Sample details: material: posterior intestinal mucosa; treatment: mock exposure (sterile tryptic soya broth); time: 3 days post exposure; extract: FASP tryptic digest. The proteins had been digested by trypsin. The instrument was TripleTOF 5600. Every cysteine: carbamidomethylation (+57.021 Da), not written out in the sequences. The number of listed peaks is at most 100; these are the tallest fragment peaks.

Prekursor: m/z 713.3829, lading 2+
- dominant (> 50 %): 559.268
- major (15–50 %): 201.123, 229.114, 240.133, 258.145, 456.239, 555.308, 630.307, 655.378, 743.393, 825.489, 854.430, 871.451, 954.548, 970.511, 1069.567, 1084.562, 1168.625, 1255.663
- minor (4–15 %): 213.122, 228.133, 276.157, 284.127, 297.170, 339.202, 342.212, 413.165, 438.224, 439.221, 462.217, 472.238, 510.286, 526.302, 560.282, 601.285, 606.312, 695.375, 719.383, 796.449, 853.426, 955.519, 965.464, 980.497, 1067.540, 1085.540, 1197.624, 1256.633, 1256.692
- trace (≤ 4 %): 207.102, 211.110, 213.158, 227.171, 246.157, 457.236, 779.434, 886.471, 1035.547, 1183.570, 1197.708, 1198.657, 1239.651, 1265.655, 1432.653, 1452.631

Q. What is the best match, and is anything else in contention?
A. {"DLLNVQLAPGEEK": 0.99}

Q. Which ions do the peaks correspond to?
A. 276.157 = y2; 462.217 = y4; 559.268 = y5; 630.307 = y6; 743.393 = y7; 871.451 = y8; 970.511 = y9; 1084.562 = y10; 1197.624 = y11; 229.114 = b2; 456.239 = b4; 555.308 = b5; 796.449 = b7; 258.145 = y2-H2O; 853.426 = y8-H2O; 854.430 = y8-NH3; 1067.540 = y10-NH3; 211.110 = b2-H2O; 438.224 = b4-H2O; 439.221 = b4-NH3; 779.434 = b7-NH3; 201.123 = a2; 228.133 = LN internal; 339.202 = LAPG internal; 413.165 = PGEE internal

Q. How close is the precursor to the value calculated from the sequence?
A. Calculated m/z 713.3828 implies an error of +0.1 ppm.